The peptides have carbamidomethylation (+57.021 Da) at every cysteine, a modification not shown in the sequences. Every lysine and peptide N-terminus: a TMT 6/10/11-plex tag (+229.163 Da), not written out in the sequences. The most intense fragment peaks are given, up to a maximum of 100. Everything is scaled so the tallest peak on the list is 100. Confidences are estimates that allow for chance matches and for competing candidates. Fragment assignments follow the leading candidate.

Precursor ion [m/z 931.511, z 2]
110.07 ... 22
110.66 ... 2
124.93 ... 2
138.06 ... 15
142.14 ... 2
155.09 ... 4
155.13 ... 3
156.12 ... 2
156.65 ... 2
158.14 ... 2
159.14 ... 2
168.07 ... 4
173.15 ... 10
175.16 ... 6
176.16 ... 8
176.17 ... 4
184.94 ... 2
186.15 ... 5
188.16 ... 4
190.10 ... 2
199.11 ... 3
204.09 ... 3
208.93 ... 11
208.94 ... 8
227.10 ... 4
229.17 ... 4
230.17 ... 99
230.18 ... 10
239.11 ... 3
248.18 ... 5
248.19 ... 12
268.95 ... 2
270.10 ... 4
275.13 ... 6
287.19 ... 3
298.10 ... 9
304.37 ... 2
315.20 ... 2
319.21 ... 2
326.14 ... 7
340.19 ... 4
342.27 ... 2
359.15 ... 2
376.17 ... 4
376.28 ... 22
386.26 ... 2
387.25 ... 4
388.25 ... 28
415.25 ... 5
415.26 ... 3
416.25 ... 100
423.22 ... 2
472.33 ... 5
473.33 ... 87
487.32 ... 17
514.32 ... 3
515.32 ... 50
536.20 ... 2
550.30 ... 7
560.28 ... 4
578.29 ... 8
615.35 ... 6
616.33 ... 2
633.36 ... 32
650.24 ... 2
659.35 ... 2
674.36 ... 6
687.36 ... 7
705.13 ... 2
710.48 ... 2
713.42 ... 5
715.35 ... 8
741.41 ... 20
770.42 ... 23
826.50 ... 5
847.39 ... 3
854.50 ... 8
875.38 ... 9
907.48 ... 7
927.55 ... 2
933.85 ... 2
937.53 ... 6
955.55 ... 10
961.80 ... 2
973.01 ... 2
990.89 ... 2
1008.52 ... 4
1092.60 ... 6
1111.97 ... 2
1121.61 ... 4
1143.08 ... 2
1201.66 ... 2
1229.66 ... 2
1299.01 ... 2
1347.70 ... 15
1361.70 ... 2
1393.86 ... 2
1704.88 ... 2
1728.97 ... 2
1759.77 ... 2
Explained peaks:
376.28: y1
473.33: y2
633.36: y3
770.42: y4
907.48: y5
1008.52: y6
1121.61: y7
1347.70: y9
674.36: y9++
416.25: b1
515.32: b2
741.41: b4
854.50: b5
955.55: b6
1092.60: b7
1229.66: b8
615.35: y3-H2O
616.33: y3-NH3
937.53: b6-H2O
388.25: a1
487.32: a2
713.42: a4
826.50: a5
927.55: a6
1201.66: a8
199.11: internal PE-CO
227.10: internal PE
239.11: internal TH
270.10: internal HC-CO
275.13: internal HH
298.10: internal HC
340.19: internal PEI
376.17: internal THH
536.20: internal THHC
578.29: internal PEITH
715.35: internal PEITHH
110.07: imm(H)
230.17: intact tag
ID: WVPEITHHCPK
Posterior probability: 99%
Alternatives: none in contention
PTMs: only the fixed ones
Formula: C80[13C]8H134N20[15N]2O20S
Calculated mass: 1861.0075 Da
Share of listed intensity explained: 73%
Backbone bonds with an ion: 9 of 10
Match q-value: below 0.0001
Protein: Cell division control protein 42 homolog (CDC42, P60953)
Position in protein: 97-107
Protein's organism: Homo sapiens
Stretches of unproven order: P3-E4

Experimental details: The sample was taken from Homo sapiens. Sample conditions: run type: fraction series; material: cells; fraction: 6. The protein sample was treated with trypsin for digestion. MS instrument: Q Exactive HF | fragmentation: HCD.